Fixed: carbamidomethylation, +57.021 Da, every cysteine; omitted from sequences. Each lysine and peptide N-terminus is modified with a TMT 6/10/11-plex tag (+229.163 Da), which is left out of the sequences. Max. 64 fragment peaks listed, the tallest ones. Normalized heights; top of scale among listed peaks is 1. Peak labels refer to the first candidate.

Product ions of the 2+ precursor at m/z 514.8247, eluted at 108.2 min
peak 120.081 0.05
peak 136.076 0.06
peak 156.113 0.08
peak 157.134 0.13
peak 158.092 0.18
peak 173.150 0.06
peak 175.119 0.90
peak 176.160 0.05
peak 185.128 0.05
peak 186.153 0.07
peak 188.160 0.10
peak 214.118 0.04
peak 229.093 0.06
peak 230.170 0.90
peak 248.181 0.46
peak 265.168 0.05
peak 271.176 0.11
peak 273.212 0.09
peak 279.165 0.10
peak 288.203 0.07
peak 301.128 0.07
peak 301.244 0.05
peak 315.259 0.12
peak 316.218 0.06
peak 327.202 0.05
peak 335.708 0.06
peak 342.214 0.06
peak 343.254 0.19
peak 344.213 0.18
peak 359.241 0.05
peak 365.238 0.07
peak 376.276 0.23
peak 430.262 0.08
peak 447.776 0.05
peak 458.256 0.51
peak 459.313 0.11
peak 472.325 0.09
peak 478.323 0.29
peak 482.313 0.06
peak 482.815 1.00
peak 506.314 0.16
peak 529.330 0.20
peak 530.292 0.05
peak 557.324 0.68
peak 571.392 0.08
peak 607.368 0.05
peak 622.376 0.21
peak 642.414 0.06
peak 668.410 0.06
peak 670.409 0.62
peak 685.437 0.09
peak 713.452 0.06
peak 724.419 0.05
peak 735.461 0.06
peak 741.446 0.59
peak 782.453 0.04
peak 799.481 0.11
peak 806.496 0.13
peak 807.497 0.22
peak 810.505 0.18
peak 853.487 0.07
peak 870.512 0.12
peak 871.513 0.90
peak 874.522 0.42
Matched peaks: 175.119 y1; 288.203 y2; 359.241 y3; 472.325 y4; 571.392 y5; 685.437 y6; 344.213 b1; 458.256 b2; 557.324 b3; 670.409 b4; 741.446 b5; 158.092 y1-NH3; 271.176 y2-NH3; 342.214 y3-NH3; 668.410 y6-NH3; 724.419 b5-NH3; 316.218 a1; 430.262 a2; 529.330 a3; 642.414 a4; 713.452 a5; 506.314 prec-NH3²⁺; 327.202 int. NVL; 230.170 intact tag
Suggested sequence: NNVLAIR (99%)
PTMs: only the fixed ones
Elemental formula: C42[13C]4H82N13[15N]O12
Monoisotopic mass: 1027.6341 Da
Mass error: +0.7 ppm
Backbone bonds with an ion: 6 of 6
Source protein: Olfactomedin-4 (OLFM4, Q6UX06)
Residues: 207-213
Species: Homo sapiens
Measured neutral mass: 1027.635 Da
Order not fixed by the main ion series: none

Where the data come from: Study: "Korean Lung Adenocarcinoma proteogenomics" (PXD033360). Sample from Homo sapiens. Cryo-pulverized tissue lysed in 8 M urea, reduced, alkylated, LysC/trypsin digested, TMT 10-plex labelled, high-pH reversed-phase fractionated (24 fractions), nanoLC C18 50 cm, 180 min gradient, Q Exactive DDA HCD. Recorded for this sample: material: lung tissue; clinical group: never-smoker lung adenocarcinoma without EGFR or ALK alteration; extract: tryptic peptides, high-pH reversed-phase fraction, global proteome; fraction: 3. Peptides were produced with trypsin as the protease. Instrument = Q Exactive; fragmentation = HCD.